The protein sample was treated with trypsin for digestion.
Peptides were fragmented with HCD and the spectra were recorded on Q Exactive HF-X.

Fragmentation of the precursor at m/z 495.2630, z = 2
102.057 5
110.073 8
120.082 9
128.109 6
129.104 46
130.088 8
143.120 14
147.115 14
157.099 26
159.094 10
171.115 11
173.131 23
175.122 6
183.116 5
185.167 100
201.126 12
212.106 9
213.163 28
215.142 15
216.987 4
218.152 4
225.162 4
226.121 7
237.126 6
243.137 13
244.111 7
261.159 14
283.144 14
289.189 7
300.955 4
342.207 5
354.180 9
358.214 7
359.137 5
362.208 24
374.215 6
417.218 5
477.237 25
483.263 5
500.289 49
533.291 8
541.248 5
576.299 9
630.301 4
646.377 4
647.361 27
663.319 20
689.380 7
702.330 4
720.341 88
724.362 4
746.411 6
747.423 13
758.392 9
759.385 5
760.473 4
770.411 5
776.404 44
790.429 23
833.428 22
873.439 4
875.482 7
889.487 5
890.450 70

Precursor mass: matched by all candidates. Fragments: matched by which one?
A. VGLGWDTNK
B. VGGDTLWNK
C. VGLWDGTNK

Choice A, VGLGWDTNK.

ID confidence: high
Ions assigned: y1 (147.115) | y2 (261.159) | y3 (362.208) | y4 (477.237) | y5 (663.319) | y6 (720.341) | y7 (833.428) | y7++ (417.218) | y8 (890.450) | b2 (157.099) | y1-NH3 (130.088) | y6-H2O (702.330) | a2 (129.104) | internal GWD (359.137) | Imm-W (159.094)
Further peaks fit a co-eluting peptide: VIEFPNAAK (2+), giving b2 (213.163) | y2 (218.152) | y3 (289.189) | b3 (342.207) | y5 (500.289) | y6 (647.361) | y7 (776.404) | y8 (889.487)